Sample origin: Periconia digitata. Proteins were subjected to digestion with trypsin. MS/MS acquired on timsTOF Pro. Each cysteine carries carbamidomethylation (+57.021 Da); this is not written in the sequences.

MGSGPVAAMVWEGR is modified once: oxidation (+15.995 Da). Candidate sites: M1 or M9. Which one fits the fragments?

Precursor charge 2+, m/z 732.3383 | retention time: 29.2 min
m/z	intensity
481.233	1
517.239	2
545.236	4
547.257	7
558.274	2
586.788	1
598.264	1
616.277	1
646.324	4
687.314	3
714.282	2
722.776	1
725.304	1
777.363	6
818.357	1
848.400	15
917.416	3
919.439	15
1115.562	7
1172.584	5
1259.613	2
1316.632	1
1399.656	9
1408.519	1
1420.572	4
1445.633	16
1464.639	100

Looking at y7 at 848.400, y8 at 919.439 and y10 at 1115.562, the match is with M1, not with M9. The modification is assigned to M1: M[+15.9949]GSGPVAAMVWEGR.

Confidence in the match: 99%
Annotation: 517.239 (a6) | 545.236 (b6) | 547.257 (y4) | 558.274 (y10 2+) | 586.788 (y11 2+) | 598.264 (b7-H2O) | 616.277 (b7) | 646.324 (y5) | 687.314 (b8) | 777.363 (y6) | 818.357 (b9) | 848.400 (y7) | 917.416 (b10) | 919.439 (y8) | 1115.562 (y10) | 1172.584 (y11) | 1259.613 (y12) | 1316.632 (y13)